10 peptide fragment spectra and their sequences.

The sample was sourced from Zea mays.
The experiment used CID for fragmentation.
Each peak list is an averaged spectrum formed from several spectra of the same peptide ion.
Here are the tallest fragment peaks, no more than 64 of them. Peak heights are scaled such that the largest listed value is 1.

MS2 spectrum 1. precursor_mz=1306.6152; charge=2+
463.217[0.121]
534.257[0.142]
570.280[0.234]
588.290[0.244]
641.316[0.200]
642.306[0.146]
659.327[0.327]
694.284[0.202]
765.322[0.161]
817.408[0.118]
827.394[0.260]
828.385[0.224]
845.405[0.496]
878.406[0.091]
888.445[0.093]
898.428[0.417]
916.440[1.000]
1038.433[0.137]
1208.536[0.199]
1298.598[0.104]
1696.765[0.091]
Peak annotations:
* 463.217 = y5+
* 534.257 = y6+
* 570.280 = b6-H2O+
* 588.290 = b6+
* 641.316 = b7-H2O+
* 642.306 = b7-NH3+
* 659.327 = b7+
* 694.284 = y7+
* 765.322 = y8+
* 817.408 = a8+
* 827.394 = b8-H2O+
* 828.385 = b8-NH3+
* 845.405 = b8+
* 878.406 = y9+
* 888.445 = a9+
* 898.428 = b9-H2O+
* 916.440 = b9+
* 1038.433 = y10+
* 1208.536 = y12+
* 1696.765 = y16+
Peptide: SSVNSIAWAPYEVGLC(+57.02)LAC(+57.02)ASSGGR
ID confidence: highly likely, 90%
Close rivals: nothing close
Monoisotopic mass: 2611.2159 Da; Bonds covered: 11 of 24

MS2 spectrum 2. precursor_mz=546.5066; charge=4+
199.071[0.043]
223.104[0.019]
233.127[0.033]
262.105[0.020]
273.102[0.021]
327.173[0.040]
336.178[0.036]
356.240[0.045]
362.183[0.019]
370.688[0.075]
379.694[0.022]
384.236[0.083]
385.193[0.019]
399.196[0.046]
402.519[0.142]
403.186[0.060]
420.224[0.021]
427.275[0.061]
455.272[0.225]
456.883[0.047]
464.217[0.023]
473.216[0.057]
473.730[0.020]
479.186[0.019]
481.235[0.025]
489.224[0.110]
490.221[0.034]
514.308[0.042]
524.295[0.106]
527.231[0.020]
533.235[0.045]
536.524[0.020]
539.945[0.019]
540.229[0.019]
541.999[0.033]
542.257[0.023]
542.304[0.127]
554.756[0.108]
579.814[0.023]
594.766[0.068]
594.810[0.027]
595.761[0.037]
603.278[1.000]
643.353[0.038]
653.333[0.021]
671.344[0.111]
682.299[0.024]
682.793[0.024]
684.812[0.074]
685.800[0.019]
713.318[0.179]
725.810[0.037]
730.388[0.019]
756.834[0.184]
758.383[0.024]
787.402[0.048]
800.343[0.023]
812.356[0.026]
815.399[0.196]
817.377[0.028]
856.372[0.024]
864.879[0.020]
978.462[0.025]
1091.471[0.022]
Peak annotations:
* 327.173 = b7-H2O++
* 336.178 = b7++
* 356.240 = a4+
* 370.688 = b8-H2O++
* 379.694 = b8++
* 384.236 = b4+
* 399.196 = b9-H2O++
* 402.519 = y10+++
* 427.275 = a5+
* 455.272 = b5+
* 456.883 = y11+++
* 464.217 = y8-H2O++
* 473.216 = y8++
* 489.224 = y4+
* 490.221 = y4+ isotope
* 514.308 = a6+
* 524.295 = b6-H2O+
* 541.999 = parent-H2O++++
* 542.257 = parent-NH3++++
* 542.304 = b6+
* 554.756 = y9++
* 594.766 = y10-NH3++
* 603.278 = y10++
* 643.353 = a7+
* 653.333 = b7-H2O+
* 671.344 = b7+
* 684.812 = y11++
* 713.318 = y12++
* 730.388 = a8+
* 756.834 = y13++
* 758.383 = b8+
* 787.402 = a9+
* 800.343 = y7-NH3+
* 812.356 = y14-H2O++
* 815.399 = b9+
* 817.377 = y7+
* 856.372 = y15-NH3++
* 864.879 = y15++
* 978.462 = b10+
* 1091.471 = y9-NH3+
Peptide: RGGLASESGYPYQGRDGPC(+57.02)R
ID confidence: almost certain, 99%
Close rivals: nothing close
Monoisotopic mass: 2181.9974 Da; Bonds covered: 11 of 19

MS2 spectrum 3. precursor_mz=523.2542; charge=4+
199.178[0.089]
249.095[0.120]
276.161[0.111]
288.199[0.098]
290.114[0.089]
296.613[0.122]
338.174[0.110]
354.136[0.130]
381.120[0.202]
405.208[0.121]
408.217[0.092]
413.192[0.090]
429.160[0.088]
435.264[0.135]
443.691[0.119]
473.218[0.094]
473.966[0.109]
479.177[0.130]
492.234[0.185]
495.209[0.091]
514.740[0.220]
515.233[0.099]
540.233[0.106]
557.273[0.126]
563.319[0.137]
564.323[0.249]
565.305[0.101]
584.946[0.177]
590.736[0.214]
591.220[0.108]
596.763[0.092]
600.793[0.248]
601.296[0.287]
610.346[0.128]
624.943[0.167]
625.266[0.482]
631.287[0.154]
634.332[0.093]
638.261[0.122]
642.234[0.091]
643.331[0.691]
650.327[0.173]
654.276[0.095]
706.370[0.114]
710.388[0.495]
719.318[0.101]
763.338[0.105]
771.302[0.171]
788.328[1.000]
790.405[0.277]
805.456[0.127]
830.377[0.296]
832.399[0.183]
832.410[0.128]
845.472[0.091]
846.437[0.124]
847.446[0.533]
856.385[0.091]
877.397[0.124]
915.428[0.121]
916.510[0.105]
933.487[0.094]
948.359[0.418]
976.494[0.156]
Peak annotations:
* 288.199 = y2+
* 338.174 = b3+
* 354.136 = int SHE
* 413.192 = int HFQ
* 435.264 = y3+
* 473.218 = y15++++
* 540.233 = b5+
* 557.273 = y8++
* 563.319 = y4+
* 584.946 = y14+++
* 600.793 = y9++
* 601.296 = y9++ isotope
* 650.327 = y10++
* 654.276 = b6+
* 710.388 = y5+
* 847.446 = y6+
* 976.494 = y7+
Peptide: SIHSDNHVSHEHFQFIR
ID confidence: almost certain, 99%
Close rivals: nothing close
Monoisotopic mass: 2088.9878 Da; Bonds covered: 13 of 16

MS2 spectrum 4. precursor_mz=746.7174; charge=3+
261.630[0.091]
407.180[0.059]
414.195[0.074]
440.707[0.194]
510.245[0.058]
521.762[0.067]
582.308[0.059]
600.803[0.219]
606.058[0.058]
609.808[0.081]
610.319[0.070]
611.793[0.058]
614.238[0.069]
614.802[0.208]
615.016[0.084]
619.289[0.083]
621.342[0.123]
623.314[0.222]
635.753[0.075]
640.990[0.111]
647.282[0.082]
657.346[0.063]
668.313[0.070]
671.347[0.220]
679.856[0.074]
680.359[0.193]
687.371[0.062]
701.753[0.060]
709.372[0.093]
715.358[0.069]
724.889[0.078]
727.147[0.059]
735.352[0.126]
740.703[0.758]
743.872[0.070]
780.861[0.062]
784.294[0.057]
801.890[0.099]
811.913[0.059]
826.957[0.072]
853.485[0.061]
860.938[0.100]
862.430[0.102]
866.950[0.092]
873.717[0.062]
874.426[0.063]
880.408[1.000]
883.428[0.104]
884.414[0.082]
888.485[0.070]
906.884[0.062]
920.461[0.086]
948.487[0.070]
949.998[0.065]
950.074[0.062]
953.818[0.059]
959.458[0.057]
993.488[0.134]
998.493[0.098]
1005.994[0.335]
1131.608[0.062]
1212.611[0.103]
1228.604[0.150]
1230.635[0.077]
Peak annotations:
* 440.707 = y7++
* 510.245 = y4+
* 521.762 = b9-NH3++
* 614.802 = b10-NH3++
* 619.289 = b5+
* 623.314 = b10++
* 647.282 = int PC(+57.02)LEF
* 671.347 = b11-NH3++
* 679.856 = b11++
* 715.358 = b6-NH3+
* 740.703 = parent-H2O+++
* 801.890 = y13-NH3++
* 866.950 = y14++
* 880.408 = y7+
* 888.485 = b7+
* 920.461 = b15-H2O++
* 948.487 = y15++
* 993.488 = y8+
* 1005.994 = y16++
* 1228.604 = b10-NH3+
Peptide: QVDYLLRNGWIPC(+57.02)LEFSK
ID confidence: highly likely, 90%
Close rivals: nothing close
Monoisotopic mass: 2237.1303 Da; Bonds covered: 8 of 17; Species: Zea mays

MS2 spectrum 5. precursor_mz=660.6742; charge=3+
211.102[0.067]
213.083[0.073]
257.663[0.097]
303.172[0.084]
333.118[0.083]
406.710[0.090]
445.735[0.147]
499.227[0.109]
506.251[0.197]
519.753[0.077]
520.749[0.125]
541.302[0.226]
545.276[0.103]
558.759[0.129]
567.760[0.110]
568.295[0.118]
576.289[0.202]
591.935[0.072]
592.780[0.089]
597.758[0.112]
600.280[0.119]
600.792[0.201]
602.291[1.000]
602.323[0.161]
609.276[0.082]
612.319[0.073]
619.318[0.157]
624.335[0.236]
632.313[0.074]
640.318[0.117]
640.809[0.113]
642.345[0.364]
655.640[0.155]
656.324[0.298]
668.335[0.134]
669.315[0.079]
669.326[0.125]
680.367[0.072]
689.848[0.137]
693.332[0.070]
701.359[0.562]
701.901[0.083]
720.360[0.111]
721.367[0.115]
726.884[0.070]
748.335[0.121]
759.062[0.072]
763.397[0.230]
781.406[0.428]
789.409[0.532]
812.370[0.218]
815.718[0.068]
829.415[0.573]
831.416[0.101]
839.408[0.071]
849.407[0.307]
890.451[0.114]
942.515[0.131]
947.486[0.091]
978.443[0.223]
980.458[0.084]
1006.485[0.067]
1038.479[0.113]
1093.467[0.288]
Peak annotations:
* 303.172 = y2+
* 406.710 = y7-NH3++
* 499.227 = int PC(+57.02)LQ
* 519.753 = b9++
* 545.276 = y4+
* 567.760 = b10-NH3++
* 576.289 = b10++
* 600.280 = y10++
* 602.291 = y5+
* 640.318 = b11++
* 640.809 = b11++ isotope
* 668.335 = b6+
* 689.848 = b12++
* 701.359 = y6+
* 763.397 = b7-H2O+
* 781.406 = b7+
* 812.370 = y7-NH3+
* 829.415 = y7+
* 839.408 = b15++
* 890.451 = y15++
* 942.515 = y8+
* 1038.479 = b9+
Peptide: SIQHTTLPC(+57.02)LQVGNQQR
ID confidence: almost certain, 99%
Close rivals: nothing close
Monoisotopic mass: 1979.0007 Da; Bonds covered: 9 of 16

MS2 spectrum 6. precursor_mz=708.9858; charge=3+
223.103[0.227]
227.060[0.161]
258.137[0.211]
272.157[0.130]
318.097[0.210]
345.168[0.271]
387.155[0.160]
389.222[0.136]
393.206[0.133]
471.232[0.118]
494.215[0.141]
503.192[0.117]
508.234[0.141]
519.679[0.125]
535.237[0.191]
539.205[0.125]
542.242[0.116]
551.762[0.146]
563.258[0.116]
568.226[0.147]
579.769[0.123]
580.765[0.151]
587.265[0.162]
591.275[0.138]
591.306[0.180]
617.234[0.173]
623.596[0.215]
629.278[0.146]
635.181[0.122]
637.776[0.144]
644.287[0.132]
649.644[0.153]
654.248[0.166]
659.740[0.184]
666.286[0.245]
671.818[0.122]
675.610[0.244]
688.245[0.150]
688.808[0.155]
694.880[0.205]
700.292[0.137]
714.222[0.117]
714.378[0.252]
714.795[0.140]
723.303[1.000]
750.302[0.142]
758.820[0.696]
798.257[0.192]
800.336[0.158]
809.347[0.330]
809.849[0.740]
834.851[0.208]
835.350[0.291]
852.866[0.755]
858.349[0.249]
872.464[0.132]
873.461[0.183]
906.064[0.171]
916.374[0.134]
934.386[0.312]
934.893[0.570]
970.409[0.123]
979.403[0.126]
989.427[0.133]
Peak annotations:
* 258.137 = b3+
* 272.157 = int ATV
* 393.206 = y7++
* 508.234 = b5+
* 542.242 = y11-H2O++
* 579.769 = y12++
* 591.275 = b6-H2O+
* 714.378 = y6+
* 714.795 = y15-NH3++
* 723.303 = y15++
* 750.302 = y16-NH3++
* 758.820 = y16++
* 800.336 = y17-H2O++
* 809.347 = y17++
* 835.350 = b9-NH3+
* 852.866 = y18++
* 872.464 = y8+
* 916.374 = b20-H2O++
* 934.386 = y19++
* 934.893 = y19++ isotope
Peptide: SVAYSTAN(+0.98)GDGGGDSATVTHTR
ID confidence: highly likely, 90%
Close rivals: nothing close
Monoisotopic mass: 2123.9356 Da; Bonds covered: 9 of 21

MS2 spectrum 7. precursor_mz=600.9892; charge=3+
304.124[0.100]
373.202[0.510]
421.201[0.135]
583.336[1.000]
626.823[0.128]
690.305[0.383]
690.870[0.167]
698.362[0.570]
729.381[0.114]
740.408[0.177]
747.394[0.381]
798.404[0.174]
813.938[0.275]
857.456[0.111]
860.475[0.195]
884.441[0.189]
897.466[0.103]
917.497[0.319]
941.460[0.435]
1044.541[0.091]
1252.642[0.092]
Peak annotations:
* 304.124 = b3-H2O+
* 373.202 = y3+
* 421.201 = b4+
* 583.336 = y5+
* 626.823 = y11++
* 690.870 = y12++
* 698.362 = y6+
* 729.381 = b7-H2O+
* 740.408 = y13++
* 747.394 = b7+
* 813.938 = y14++
* 857.456 = y15++
* 860.475 = b8+
* 884.441 = y7+
* 917.497 = b9+
* 941.460 = y8+
* 1252.642 = y11+
Peptide: SSFVKPTIGWDPLPEK
ID confidence: almost certain, 99%
Close rivals: nothing close
Monoisotopic mass: 1799.9458 Da; Bonds covered: 11 of 15

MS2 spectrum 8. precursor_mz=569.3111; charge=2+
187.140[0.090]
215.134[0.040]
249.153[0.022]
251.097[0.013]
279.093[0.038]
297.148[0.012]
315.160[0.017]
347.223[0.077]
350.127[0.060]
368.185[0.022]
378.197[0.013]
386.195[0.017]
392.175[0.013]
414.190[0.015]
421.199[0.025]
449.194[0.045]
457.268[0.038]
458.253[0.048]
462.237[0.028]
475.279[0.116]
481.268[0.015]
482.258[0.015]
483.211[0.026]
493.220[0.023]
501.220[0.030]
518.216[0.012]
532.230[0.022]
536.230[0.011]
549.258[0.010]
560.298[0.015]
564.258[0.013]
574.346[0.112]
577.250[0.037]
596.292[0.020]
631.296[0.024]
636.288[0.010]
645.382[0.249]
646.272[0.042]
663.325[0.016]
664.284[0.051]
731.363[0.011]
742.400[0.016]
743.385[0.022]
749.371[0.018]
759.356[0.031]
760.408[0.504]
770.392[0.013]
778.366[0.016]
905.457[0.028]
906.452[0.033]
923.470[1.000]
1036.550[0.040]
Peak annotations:
* 187.140 = a2+
* 215.134 = b2+
* 251.097 = int YD-CO
* 279.093 = int YD
* 297.148 = int VQS-H2O
* 315.160 = int VQS
* 347.223 = y3+
* 350.127 = int YDA
* 378.197 = b3+
* 386.195 = int AVQS
* 392.175 = int LYD
* 414.190 = int DAVQ
* 449.194 = int YDAV
* 457.268 = y4-H2O+
* 458.253 = y4-NH3+
* 462.237 = y8++
* 475.279 = y4+
* 493.220 = b4+
* 560.298 = parent-H2O++
* 564.258 = b5+
* 574.346 = y5+
* 645.382 = y6+
* 663.325 = b6+
* 742.400 = y7-H2O+
* 743.385 = y7-NH3+
* 760.408 = y7+
* 905.457 = y8-H2O+
* 923.470 = y8+
* 1036.550 = y9+
Peptide: TLYDAVQSIK
ID confidence: almost certain, 99%
Close rivals: nothing close
Monoisotopic mass: 1136.6077 Da; Bonds covered: 7 of 9; Species: Zea mays

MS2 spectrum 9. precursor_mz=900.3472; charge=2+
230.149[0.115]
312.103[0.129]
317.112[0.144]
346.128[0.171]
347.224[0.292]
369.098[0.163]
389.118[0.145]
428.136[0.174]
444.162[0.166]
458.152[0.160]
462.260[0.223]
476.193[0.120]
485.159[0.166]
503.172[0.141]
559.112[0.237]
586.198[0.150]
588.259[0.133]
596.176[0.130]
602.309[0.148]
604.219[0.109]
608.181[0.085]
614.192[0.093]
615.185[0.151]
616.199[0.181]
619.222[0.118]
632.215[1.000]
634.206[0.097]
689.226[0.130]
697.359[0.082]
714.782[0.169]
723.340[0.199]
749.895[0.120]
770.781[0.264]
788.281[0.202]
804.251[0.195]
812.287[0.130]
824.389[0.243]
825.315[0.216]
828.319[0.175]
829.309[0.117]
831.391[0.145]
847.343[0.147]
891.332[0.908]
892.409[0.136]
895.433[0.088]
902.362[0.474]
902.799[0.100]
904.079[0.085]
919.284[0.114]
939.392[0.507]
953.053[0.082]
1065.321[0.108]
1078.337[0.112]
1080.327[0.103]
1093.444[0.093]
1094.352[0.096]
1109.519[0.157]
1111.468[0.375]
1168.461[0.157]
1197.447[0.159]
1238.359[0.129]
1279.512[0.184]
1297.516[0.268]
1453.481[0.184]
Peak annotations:
* 230.149 = y2-H2O+
* 317.112 = b4+
* 347.224 = y3+
* 462.260 = y4+
* 485.159 = b6-H2O+
* 503.172 = b6+
* 604.219 = a7+
* 614.192 = b7-H2O+
* 632.215 = b7+
* 689.226 = b8+
* 723.340 = y6+
* 770.781 = y15++
* 804.251 = b9+
* 824.389 = y7+
* 828.319 = y16++
* 891.332 = parent-H2O++
* 939.392 = y8+
* 1093.444 = y10-H2O+
* 1111.468 = y10+
* 1168.461 = y11+
* 1279.512 = y12-H2O+
* 1297.516 = y12+
* 1453.481 = b15+
Peptide: SGDGGEEGN(+0.98)GDTC(+57.02)TDVTK
ID confidence: almost certain, 99%
Close rivals: nothing close
Monoisotopic mass: 1798.6799 Da; Bonds covered: 12 of 17; Species: Zea mays

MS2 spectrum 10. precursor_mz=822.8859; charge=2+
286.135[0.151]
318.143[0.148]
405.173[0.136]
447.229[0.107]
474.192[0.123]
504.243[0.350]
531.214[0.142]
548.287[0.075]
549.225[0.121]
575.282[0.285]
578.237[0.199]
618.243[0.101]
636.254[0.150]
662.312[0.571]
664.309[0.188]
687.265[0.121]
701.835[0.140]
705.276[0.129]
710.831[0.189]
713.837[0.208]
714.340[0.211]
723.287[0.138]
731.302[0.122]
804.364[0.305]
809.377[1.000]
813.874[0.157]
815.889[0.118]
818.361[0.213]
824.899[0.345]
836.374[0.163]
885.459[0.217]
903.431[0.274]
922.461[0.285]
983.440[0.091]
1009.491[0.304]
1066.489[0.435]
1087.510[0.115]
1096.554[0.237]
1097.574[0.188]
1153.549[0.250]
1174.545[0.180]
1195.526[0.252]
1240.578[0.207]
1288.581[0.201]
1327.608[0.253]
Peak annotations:
* 318.143 = b3+
* 405.173 = b4+
* 447.229 = y4+
* 474.192 = b5-H2O+
* 504.243 = y5+
* 531.214 = b6-H2O+
* 549.225 = b6+
* 575.282 = y6+
* 618.243 = b7-H2O+
* 636.254 = b7+
* 662.312 = y7+
* 664.309 = y14++
* 705.276 = b8-H2O+
* 713.837 = y15++
* 714.340 = y15++ isotope
* 723.287 = b8+
* 809.377 = y8+
* 813.874 = parent-H2O++
* 818.361 = b9-H2O+
* 836.374 = b9+
* 922.461 = y9+
* 983.440 = b10+
* 1009.491 = y10+
* 1153.549 = y12+
* 1240.578 = y13+
* 1327.608 = y14+
Peptide: SMVSSGSSIFSAGTGNR
ID confidence: almost certain, 99%
Close rivals: nothing close
Monoisotopic mass: 1643.7573 Da; Bonds covered: 12 of 16